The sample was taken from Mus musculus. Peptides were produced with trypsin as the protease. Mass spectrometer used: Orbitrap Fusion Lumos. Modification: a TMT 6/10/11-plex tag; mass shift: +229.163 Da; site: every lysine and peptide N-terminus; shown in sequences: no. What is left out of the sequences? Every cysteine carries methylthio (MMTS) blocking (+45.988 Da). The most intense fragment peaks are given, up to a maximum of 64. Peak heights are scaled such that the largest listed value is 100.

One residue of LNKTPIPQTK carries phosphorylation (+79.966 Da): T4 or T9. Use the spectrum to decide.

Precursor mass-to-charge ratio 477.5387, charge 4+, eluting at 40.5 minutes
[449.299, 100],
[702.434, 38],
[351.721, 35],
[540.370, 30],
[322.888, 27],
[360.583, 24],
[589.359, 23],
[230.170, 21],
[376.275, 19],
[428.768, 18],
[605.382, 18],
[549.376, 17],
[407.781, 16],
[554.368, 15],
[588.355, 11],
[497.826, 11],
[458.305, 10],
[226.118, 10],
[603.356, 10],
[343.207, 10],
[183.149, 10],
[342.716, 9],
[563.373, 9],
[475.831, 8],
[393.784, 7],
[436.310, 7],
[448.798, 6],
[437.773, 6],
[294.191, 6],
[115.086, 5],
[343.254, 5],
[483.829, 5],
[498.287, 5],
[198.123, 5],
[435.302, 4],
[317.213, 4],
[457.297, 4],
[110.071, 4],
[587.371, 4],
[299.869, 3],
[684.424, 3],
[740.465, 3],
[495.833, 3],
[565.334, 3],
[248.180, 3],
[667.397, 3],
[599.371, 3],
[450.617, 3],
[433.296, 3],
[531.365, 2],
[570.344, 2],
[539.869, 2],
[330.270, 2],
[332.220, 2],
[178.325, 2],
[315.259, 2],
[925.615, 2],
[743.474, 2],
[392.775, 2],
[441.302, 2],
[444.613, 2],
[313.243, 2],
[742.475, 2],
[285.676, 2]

The modification sits at T4, so the peptide is LNKT(+79.97)PIPQTK. Looking at y4^2+ at 351.721, y3 at 605.382 and y4 at 702.434, the match is with T4, not with T9.

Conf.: 99%
Explained peaks: [(198.12, "internal PQ-28"), (226.12, "internal PQ"), (230.17, "whole tag"), (294.19, "y3-18^2+"), (315.26, "a1"), (342.72, "y4-18^2+"), (343.21, "y4-17^2+"), (343.25, "b1"), (351.72, "y4^2+"), (376.28, "y1"), (407.78, "b3^2+"), (449.30, "b4-98^2+"), (457.30, "b2"), (497.83, "b5-98^2+"), (498.29, "b4^2+"), (554.37, "b6-98^2+"), (587.37, "y3-18"), (588.36, "y3-17"), (603.36, "b6^2+"), (605.38, "y3"), (684.42, "y4-18"), (702.43, "y4")]